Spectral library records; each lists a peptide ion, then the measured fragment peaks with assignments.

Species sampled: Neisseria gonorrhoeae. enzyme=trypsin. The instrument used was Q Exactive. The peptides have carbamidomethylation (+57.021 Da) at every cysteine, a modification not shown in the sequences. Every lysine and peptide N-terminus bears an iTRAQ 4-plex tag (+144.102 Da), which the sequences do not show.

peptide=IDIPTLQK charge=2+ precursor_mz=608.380
110.072	0.10
136.076	0.02
145.109	0.18 [intact tag]
159.092	0.04
163.120	0.02
175.119	0.03
227.139	0.06
228.182	0.03
229.208	0.27
230.199	0.05 [a1]
231.215	0.32
233.222	0.38
246.193	0.02
255.134	0.09
258.193	0.06 [b1]
291.215	0.37 [y1]
313.195	0.03
319.247	0.03
373.221	0.37 [b2]
384.177	0.06
390.284	0.05
401.263	0.03 [y2-H2O]
402.247	0.07 [y2-NH3]
419.273	0.05 [y2]
455.213	0.04
458.312	0.03 [a3]
461.322	0.04
463.265	0.03
486.305	0.09 [b3]
532.359	0.08 [y3]
559.300	0.04
560.315	0.03
575.366	0.05
594.304	0.03
633.406	0.06 [y4]
649.341	0.02
668.294	0.03
673.328	0.02
686.314	0.03
709.399	0.03
711.430	0.02
712.440	0.04
730.458	0.36 [y5]
742.988	0.03
761.451	0.02
781.384	0.05
799.393	0.07
810.439	0.05
827.497	0.03
828.471	0.08
843.548	0.04 [y6]
845.422	0.06
853.502	0.11
925.488	0.23
941.506	0.02
943.499	0.25
957.514	0.02
958.514	0.13
1069.600	0.02
1070.588	0.02
1071.595	0.49
1213.682	0.07
1215.694	1.00
1306.592	0.04
Probability correct: 0.99